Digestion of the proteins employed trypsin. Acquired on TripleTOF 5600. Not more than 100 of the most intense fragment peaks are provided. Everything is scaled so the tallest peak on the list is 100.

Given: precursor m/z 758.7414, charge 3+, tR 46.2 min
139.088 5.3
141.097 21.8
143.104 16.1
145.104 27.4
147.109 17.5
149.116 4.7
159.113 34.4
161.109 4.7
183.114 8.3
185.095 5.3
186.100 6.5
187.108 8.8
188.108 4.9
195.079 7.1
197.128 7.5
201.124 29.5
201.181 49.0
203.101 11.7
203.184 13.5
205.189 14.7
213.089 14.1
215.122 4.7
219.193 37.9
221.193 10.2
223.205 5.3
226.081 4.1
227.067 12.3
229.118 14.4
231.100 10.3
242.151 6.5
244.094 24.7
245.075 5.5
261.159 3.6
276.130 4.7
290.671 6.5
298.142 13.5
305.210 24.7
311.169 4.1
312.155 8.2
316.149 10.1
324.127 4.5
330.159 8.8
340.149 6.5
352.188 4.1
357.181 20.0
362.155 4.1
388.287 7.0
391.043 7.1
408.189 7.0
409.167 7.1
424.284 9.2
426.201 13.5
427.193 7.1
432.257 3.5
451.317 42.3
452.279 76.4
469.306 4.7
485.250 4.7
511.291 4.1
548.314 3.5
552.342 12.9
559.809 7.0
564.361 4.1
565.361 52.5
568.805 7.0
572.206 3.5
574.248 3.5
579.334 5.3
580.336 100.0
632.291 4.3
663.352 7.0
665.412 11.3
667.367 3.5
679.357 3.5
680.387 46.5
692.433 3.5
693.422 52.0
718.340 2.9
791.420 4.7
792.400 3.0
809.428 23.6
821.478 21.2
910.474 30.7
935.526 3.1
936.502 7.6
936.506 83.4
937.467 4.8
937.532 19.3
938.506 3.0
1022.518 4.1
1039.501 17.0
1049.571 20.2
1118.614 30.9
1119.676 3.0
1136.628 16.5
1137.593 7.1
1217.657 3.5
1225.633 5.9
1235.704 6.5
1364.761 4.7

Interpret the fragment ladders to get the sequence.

The precursor at m/z 758.7414, charge 3+, has a neutral mass of 2273.202 Da.

From a start of water plus a proton (19.018), the y ions read from the C-terminal end:
y1 451.317: +432.299 = K(+304.21)
y2 565.361: +114.044 = N
y3 680.387: +115.026 = D
y4 809.428: +129.041 = E
y5 910.474: +101.046 = T
y? 1225.633: +315.159 = a gap, left open
Between the last y ion and the whole peptide (MH+): 1048.58 = a gap, left open

b ions: N-terminus first, starting mass one proton (1.007):
b1 452.279: +451.272 = F with the terminal +304.21
b2 580.336: +128.057 = Q
b3 693.422: +113.086 = L/I
b4 821.478: +128.056 = Q
b5 936.506: +115.028 = D
b7 1136.628: +200.122 = a gap consistent with L/I + S, or T + V
b8 1235.704: +99.076 = V

Given the precursor mass, the b ion at 936.506 and the y ion at 1225.633 break bonds that are 113.08 apart: L/I
Given the precursor mass, the b ion at 1136.628 and the y ion at 1225.633 break bonds that are 87.04 apart: S
Given the precursor mass, the b ion at 1235.704 and the y ion at 910.474 break bonds that are 129.04 apart: E

The spectrum matches (+304.21)-FQIQDISVETEDNK(+304.21), whose calculated mass is 2273.200 Da. The masses do not tell L from I, so that choice is not read from the ladders.

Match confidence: 99%
Peaks accounted for:
159.113 → int. SV-CO
183.114 → int. IS-H2O
187.108 → int. SV
201.124 → int. IS
227.067 → int. ED-H2O
229.118 → int. DI
242.151 → int. QI
244.094 → int. QD
245.075 → int. ED
305.210 → tag ion
316.149 → int. DIS
424.284 → a1+
451.317 → y1+
452.279 → b1+
552.342 → a2+
565.361 → y2+
580.336 → b2+
663.352 → y3-NH3+
680.387 → y3+
693.422 → b3+
791.420 → y4-H2O+
792.400 → y4-NH3+
809.428 → y4+
821.478 → b4+
910.474 → y5+
936.506 → b5+
1118.614 → b7-H2O+
1136.628 → b7+
1225.633 → y8+
1235.704 → b8+